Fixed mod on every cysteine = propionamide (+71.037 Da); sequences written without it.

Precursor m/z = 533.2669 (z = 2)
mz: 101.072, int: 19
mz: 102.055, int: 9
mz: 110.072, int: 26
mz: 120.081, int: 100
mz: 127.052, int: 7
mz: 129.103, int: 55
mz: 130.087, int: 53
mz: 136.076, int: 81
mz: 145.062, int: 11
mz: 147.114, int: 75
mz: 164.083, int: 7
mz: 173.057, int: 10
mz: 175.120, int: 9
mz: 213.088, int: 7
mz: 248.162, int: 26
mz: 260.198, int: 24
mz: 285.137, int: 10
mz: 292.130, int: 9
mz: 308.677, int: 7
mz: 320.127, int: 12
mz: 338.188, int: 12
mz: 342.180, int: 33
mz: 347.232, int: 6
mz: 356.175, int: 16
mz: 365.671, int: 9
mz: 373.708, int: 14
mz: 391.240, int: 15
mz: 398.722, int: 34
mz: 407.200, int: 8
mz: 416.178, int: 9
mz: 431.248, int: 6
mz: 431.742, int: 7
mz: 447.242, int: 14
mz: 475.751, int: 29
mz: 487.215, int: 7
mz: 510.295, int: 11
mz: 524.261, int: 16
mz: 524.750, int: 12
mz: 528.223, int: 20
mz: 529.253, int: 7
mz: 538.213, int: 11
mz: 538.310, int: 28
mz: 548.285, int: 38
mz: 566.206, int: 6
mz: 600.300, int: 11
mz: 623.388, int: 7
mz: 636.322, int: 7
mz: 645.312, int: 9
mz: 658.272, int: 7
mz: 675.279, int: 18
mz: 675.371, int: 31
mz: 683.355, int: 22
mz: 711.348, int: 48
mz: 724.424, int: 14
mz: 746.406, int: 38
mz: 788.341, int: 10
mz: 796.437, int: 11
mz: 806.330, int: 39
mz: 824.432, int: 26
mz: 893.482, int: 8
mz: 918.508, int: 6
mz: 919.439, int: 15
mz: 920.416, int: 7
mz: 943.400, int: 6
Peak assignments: y1 = 147.114; y2 = 260.198; y3 = 391.240; y4 = 538.310; y5 = 675.371; y5^2+ = 338.188; y6 = 746.406; y6^2+ = 373.708; y7 = 893.482; y7^2+ = 447.242; y8^2+ = 475.751; b2 = 173.057; b3 = 320.127; b5 = 528.223; b7 = 806.330; y1-H2O = 129.103; y1-NH3 = 130.087; b6-NH3 = 658.272; a2 = 145.062; a3 = 292.130; prec-H2O^2+ = 524.261; prec-NH3^2+ = 524.750; internal HF = 285.137; internal FAH = 356.175; internal HFM = 416.178; internal AHFM = 487.215; imm(H) = 110.072; imm(F) = 120.081
Peptide call: N[+0.9840]GFAHFMLK, firm, 99%
Modified residues: deamidation on N1; Chemical formula: C50H72N12O12S; Intensity explained: 55%; Backbone bonds with an ion: 8 of 8; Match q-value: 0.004; Order not shown by the fragments: none

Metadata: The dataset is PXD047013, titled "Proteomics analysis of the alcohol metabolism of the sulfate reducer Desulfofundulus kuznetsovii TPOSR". The biological material was derived from Desulfofundulus sp. TPOSR. The sample: strain: TPOSR (DSM 110707); genome: GCF_011393055.1; material: cells; treatment: lactate (20 mM) as electron donor; time: mid-exponential phase. The digestion used trypsin. The measurements used Orbitrap Exploris 480 as the mass spectrometer and HCD for fragmentation.